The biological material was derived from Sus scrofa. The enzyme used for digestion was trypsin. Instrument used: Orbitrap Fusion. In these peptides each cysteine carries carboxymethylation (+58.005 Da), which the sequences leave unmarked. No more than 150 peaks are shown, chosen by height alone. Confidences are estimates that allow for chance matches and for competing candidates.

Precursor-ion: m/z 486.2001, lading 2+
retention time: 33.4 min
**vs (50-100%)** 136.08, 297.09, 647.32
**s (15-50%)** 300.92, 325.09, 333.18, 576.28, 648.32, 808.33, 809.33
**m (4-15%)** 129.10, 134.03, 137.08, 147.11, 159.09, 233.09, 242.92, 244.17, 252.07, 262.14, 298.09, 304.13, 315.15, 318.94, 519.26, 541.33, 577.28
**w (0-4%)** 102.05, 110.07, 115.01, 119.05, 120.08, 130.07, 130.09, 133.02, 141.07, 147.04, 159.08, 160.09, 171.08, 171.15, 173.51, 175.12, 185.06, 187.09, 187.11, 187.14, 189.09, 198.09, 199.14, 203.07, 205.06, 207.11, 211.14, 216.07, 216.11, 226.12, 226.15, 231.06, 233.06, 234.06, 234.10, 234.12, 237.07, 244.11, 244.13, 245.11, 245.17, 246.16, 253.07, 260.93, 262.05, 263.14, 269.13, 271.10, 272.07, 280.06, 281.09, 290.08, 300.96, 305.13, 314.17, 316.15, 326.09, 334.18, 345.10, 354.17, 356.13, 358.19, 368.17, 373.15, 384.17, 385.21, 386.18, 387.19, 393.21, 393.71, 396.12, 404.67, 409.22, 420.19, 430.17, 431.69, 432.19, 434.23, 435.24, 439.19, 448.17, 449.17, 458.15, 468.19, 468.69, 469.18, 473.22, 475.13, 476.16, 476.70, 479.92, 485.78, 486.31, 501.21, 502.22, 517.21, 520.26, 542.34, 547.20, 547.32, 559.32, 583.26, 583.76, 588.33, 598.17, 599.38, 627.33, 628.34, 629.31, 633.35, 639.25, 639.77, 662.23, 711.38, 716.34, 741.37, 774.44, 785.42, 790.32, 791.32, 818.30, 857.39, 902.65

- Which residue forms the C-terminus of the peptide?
  Lysine [K].

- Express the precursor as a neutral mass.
  The expression (m/z − 1.00728) × 2 evaluates to 970.386 Da.

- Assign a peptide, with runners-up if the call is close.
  {"YCAGWADK": "confident"}

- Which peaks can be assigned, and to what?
  147.11 = y1, 262.14 = y2, 333.18 = y3, 519.26 = y4, 576.28 = y5, 647.32 = y6, 808.33 = y7, 404.67 = y7++, 325.09 = b2, 396.12 = b3, 129.10 = y1-H2O, 130.09 = y1-NH3, 244.13 = y2-H2O, 629.31 = y6-H2O, 790.32 = y7-H2O, 297.09 = a2, 205.06 = internal-CA-CO, 216.11 = internal-GW-CO, 233.06 = internal-CA, 244.11 = internal-GW, 290.08 = internal-CAG, 315.15 = internal-AGW, 373.15 = internal-WAD, 386.18 = internal-AGWA, 430.17 = internal-GWAD, 476.16 = internal-CAGW, 136.08 = Y immonium, 159.09 = W immonium, 137.08 = Y immonium isotope, 160.09 = W immonium isotope, 245.11 = internal-GW isotope, 263.14 = y2 isotope, 298.09 = a2 isotope, 316.15 = internal-AGW isotope, 326.09 = b2 isotope, 334.18 = y3 isotope, 387.19 = internal-AGWA isotope, 520.26 = y4 isotope, 577.28 = y5 isotope, 648.32 = y6 isotope, 791.32 = y7-H2O isotope, 809.33 = y7 isotope

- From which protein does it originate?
  Aldehyde dehydrogenase 1A1 (A0A8D1TNV3), residues 138 to 145; it is shared, with other genes numbering 4.